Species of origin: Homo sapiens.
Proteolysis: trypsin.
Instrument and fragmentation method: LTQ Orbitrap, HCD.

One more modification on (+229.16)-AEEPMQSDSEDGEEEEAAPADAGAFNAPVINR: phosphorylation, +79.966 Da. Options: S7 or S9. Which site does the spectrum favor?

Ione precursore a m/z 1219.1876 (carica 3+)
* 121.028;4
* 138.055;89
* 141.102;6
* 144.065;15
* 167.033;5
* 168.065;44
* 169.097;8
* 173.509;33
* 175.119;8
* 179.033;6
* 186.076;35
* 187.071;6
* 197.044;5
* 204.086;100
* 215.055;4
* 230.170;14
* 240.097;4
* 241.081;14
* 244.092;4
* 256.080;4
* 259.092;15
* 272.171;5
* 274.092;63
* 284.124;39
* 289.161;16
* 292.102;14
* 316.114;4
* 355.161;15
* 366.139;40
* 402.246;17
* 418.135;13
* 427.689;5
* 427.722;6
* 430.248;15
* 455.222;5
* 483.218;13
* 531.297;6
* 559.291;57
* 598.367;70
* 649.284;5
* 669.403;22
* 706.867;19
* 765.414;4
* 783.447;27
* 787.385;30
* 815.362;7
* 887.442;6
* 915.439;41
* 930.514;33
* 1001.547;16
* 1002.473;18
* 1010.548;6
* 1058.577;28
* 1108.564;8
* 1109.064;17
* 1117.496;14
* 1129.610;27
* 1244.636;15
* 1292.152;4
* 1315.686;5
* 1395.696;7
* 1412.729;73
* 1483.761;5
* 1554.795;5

The position is S9, as in (+229.16)-AEEPMQSDS(+79.97)EDGEEEEAAPADAGAFNAPVINR. b7 at 1002.473 and b8 at 1117.496 can be explained by S9 but not by S7.

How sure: secure, 99%
Peaks accounted for: 141.10: AP-28 internal, 169.10: AP internal, 175.12: y1, 187.07: GE internal, 230.17: tag ion, 241.08: EE-18 internal, 244.09: DAG internal, 259.09: EE internal, 284.12: PAD internal, 289.16: y2, 316.11: GEE internal, 355.16: APAD internal, 402.25: y3, 430.25: b2, 483.22: PADAGA internal, 531.30: a3, 559.29: b3, 598.37: y5, 669.40: y6, 706.87: y14^2, 783.45: y7, 787.39: b5, 887.44: a6, 915.44: b6, 930.51: y8, 1001.55: y9, 1002.47: b7, 1058.58: y10, 1117.50: b8, 1129.61: y11, 1244.64: y12, 1395.70: y14-17, 1412.73: y14, 1483.76: y15, 1554.80: y16